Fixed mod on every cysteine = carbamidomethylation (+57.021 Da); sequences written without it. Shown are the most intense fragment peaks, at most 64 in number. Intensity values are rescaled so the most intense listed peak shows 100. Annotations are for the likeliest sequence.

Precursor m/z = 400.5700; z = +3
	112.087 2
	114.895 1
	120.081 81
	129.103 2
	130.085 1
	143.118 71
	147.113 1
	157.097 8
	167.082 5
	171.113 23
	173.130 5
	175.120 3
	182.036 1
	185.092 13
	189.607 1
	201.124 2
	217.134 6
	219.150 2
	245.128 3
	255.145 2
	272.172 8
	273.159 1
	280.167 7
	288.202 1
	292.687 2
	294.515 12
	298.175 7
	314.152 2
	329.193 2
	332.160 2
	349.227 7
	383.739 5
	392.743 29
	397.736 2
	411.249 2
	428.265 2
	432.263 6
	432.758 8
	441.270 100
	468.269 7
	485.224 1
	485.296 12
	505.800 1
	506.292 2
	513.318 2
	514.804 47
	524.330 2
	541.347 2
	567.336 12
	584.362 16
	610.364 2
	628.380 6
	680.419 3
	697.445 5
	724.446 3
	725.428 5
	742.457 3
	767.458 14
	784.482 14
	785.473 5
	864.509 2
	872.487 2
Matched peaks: [(175.12, "y1"), (272.17, "y2"), (485.30, "y4"), (697.45, "y6"), (349.23, "y6++"), (784.48, "y7"), (392.74, "y7++"), (201.12, "b2"), (255.15, "y2-NH3"), (411.25, "y3-NH3"), (468.27, "y4-NH3"), (680.42, "y6-NH3"), (767.46, "y7-NH3"), (383.74, "y7-H2O++"), (173.13, "a2"), (112.09, "immonium R-NH3")]
Matches:
#1 LSSQSVIGRPR: 60%
#2 LSSQSIVGRPR: 30%

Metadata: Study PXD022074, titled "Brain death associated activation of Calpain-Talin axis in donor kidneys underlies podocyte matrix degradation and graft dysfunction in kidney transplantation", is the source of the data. The material is from Homo sapiens. Conditions of this sample: run type: fraction series; material: kidney cortex biopsy, pooled; fraction: gel slice 15. Digestion protease: trypsin. Spectra from Q Exactive HF.